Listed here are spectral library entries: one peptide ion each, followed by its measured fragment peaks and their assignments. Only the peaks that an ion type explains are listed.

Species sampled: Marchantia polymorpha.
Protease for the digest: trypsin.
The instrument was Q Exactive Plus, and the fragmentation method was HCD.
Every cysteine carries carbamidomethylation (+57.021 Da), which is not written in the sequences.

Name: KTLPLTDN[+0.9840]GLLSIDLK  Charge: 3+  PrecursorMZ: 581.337
101.107 = 0.06 a_1
129.102 = 0.36 y_1-18
130.086 = 0.09 y_1-17
147.112 = 0.26 y_1
173.128 = 0.08 int(LS-28)
183.148 = 0.17 int(LP-28)
201.123 = 0.15 int(LS)
211.143 = 0.15 int(LP)
217.080 = 0.08 int(TD)
260.196 = 0.49 y_2
286.139 = 0.05 int(N[+0.9840]GL)
312.190 = 0.12 int(TLP)
316.149 = 0.24 int(SID)
325.222 = 0.06 b_3-18
343.233 = 0.21 b_3
375.222 = 0.22 y_3
427.217 = 0.14 int(PLTD)
429.234 = 0.14 int(LSID)
440.287 = 0.13 b_4
488.308 = 0.18 y_4
542.243 = 0.06 int(PLTDN[+0.9840])
553.369 = 0.20 b_5
575.338 = 1.00 y_5
599.264 = 0.09 int(PLTDN[+0.9840]G)
636.404 = 0.08 b_6-18
654.415 = 0.07 b_6
688.421 = 0.84 y_6
700.383 = 0.07 y_13^2
769.447 = 0.13 b_7
801.502 = 0.15 y_7
858.528 = 0.18 y_8
923.474 = 0.11 b_9-18
941.489 = 0.32 b_9
973.550 = 0.16 y_9
1036.558 = 0.10 b_10-18
1054.576 = 0.22 b_10
1088.571 = 0.12 y_10
1189.612 = 0.06 y_11
Estimated confidence: 0.99

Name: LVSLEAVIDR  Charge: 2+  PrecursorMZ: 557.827
102.055 = 0.02 imm. E
173.128 = 0.09 int(SL-28)
175.119 = 0.19 y_1
185.165 = 1.00 a_2
201.123 = 0.08 int(SL)
213.159 = 0.56 b_2
215.139 = 0.06 int(LE-28)
229.118 = 0.02 int(ID)
243.134 = 0.03 int(LE)
282.181 = 0.07 b_3-18
290.145 = 0.03 y_2
300.191 = 0.07 b_3
330.166 = 0.03 int(SLE)
401.202 = 0.03 int(SLEA)
403.229 = 0.06 y_3
502.299 = 0.06 y_4
573.335 = 0.17 y_5
702.376 = 0.24 y_6
815.461 = 0.09 y_7
1001.567 = 0.06 y_9
Estimated confidence: 0.99

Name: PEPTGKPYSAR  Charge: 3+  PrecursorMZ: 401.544
102.055 = 0.08 imm. E
136.076 = 0.06 imm. Y
158.093 = 0.05 y_1-17
159.076 = 0.04 int(TG)
175.119 = 0.45 y_1
186.123 = 0.22 int(GK)
199.107 = 0.83 a_2
209.092 = 0.05 b_2-18
227.102 = 0.38 b_2
238.118 = 0.07 int(PTG-18)
246.156 = 0.03 y_2
256.128 = 0.07 int(PTG)
287.171 = 0.07 int(TGK)
297.155 = 0.20 y_5^2
326.178 = 0.14 y_9^3
333.187 = 0.11 y_3
384.225 = 0.12 int(PTGK)
440.238 = 0.19 y_8^2
479.758 = 0.05 y_9-18^2
488.763 = 0.53 y_9^2
496.251 = 0.16 y_4
544.278 = 0.09 y_10-18^2
593.303 = 1.00 y_5
778.418 = 0.20 y_7
879.465 = 0.12 y_8
Estimated confidence: 0.99

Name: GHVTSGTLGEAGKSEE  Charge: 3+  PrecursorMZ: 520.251
102.055 = 0.47 imm. E
110.071 = 0.14 imm. H
130.050 = 0.22 y_1-18
148.060 = 0.38 y_1
195.087 = 0.66 b_2
257.161 = 0.28 int(AGK)
294.155 = 0.46 b_3
311.650 = 0.12 b_7-18^2
368.192 = 0.16 b_8-18^2
395.203 = 0.14 b_4
402.197 = 0.12 int(GKSE)
492.229 = 0.14 y_4
539.253 = 0.21 b_6
549.251 = 0.77 y_5
602.278 = 0.13 y_6-18
612.307 = 0.14 a_7
620.288 = 0.97 y_6
622.292 = 0.93 b_7-18
640.304 = 1.00 b_7
735.374 = 0.14 b_8-18
749.330 = 0.14 y_7
753.385 = 0.14 b_8
788.337 = 0.13 y_8-18
806.351 = 0.55 y_8
810.410 = 0.24 b_9
Estimated confidence: 0.99